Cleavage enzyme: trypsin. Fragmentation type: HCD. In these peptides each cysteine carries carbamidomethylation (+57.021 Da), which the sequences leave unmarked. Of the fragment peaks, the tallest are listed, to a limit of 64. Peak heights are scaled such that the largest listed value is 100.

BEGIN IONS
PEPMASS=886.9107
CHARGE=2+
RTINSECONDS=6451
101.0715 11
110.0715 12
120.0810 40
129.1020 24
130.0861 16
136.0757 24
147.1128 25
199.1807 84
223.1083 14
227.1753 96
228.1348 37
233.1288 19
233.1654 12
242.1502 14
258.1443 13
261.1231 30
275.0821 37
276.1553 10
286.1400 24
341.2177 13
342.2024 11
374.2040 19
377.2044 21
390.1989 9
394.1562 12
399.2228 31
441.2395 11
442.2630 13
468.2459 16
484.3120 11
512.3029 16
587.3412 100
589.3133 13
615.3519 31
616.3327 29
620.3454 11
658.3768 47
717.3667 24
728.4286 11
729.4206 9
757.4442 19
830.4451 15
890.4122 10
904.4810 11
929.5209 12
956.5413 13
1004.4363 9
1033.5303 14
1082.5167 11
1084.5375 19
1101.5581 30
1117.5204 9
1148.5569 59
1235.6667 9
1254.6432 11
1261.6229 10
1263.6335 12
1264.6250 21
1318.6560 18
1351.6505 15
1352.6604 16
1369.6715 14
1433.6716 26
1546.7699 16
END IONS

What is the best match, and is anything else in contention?
CGGFSYGDVLGAGAGWAK - 0.99

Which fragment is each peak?
120.0810 → F immonium
275.0821 → b3
1101.5581 → y12
147.1128 → y1
717.3667 → y8
129.1020 → y1-H2O
136.0757 → Y immonium
1264.6250 → y13
1084.5375 → y12-NH3
1352.6604 → y14 M+1
130.0861 → y1-NH3
830.4451 → y9
1351.6505 → y14
242.1502 → int(LGA)
589.3133 → y6
341.2177 → int(VLGA)
929.5209 → y10